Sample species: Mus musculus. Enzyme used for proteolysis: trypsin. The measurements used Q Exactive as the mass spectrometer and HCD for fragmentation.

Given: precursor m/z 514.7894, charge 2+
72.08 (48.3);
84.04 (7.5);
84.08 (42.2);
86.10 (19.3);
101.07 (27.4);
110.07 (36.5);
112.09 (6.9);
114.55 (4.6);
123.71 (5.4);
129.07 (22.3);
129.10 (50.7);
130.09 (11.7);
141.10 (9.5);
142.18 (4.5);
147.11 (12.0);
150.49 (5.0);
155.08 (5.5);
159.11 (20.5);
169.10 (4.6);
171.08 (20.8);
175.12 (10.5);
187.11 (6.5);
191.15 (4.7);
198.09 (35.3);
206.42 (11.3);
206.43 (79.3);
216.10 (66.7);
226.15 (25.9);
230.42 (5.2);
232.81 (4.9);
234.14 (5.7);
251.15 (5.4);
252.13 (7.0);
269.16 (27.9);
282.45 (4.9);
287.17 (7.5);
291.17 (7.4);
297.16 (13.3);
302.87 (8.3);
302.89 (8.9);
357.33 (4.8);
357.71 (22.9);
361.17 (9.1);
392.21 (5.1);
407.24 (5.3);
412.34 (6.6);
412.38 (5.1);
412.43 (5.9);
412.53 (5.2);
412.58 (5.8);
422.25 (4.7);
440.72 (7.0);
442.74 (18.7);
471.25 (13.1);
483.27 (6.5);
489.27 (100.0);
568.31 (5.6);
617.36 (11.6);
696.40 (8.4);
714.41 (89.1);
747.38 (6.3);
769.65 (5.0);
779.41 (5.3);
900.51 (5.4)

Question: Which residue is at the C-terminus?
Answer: Lysine [K].

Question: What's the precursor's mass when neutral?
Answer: 1027.564 Da. Working: subtract the proton mass 1.00728 from the m/z, then multiply by 2.

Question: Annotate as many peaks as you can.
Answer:
y5	489.27
y7	714.41
b3	216.10
y1-H2O	129.10
Imm-V	72.08
Imm-K-NH3	84.08
b3-H2O	198.09
a2	101.07
internal PK	226.15
y7^2+	357.71
b2	129.07
internal SV-CO	159.11
b4-H2O	297.16
y5-H2O	471.25
y1	147.11
y1-NH3	130.09
y6	617.36
y7-H2O	696.40
y3	291.17
internal SV	187.11
y2	234.14
internal PKPTGS	568.31
y9	900.51
y8^2+	407.24
y4	392.21
internal SV-H2O	169.10

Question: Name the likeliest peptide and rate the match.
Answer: GASVPKPTGSK, probability 99%

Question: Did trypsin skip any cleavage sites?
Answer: No site was missed.

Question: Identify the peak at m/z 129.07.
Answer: The signal at m/z 129.07 is annotated b2: the first 2 residues (GA), charge 1+.

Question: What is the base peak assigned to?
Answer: mz=489.27; ion=y5; description=the last 5 residues (PTGSK), charge 1+

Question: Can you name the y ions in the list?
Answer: y1, y2, y3, y4, y5, y6, y7, y8 and y9.